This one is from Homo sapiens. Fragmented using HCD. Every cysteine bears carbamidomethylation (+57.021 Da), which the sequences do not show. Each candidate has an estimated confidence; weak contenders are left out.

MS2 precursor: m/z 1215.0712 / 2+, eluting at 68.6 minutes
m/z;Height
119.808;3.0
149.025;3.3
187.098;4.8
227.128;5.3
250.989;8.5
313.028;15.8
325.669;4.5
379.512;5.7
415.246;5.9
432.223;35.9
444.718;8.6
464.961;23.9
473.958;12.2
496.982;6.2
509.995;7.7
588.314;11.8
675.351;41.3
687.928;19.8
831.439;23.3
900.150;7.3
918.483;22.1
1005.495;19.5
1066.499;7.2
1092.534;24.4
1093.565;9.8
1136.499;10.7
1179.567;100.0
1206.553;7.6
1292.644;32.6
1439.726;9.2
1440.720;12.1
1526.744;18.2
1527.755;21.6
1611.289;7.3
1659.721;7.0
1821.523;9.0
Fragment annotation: 432.223: y4 | 588.314: y6 | 675.351: y7 | 831.439: y9 | 918.483: y10 | 1005.495: y11 | 1092.534: y12 | 1179.567: y13 | 1292.644: y14 | 1439.726: y15 | 1526.744: y16 | 1206.553: p-NH3^2 | 1440.720: y15 M+1 | 1527.755: y16 M+1
Interpretation: CLAPSTLCSFISSSSGVSGVGAER
Reliability: probable
Close rivals: none
Modified residues: only the fixed ones | Molecular formula: C100H165N29O37S2 | Precursor error: -3.5 ppm | Bonds covered: 11 of 23 | Source protein: Calcium/calmodulin-dependent protein kinase type 1D (CAMK1D, Q8IU85) | Neutral mass: 2428.128 Da | Order not fixed by the main ion series: C1-C8, G16-V17, G19-V20, G21-R24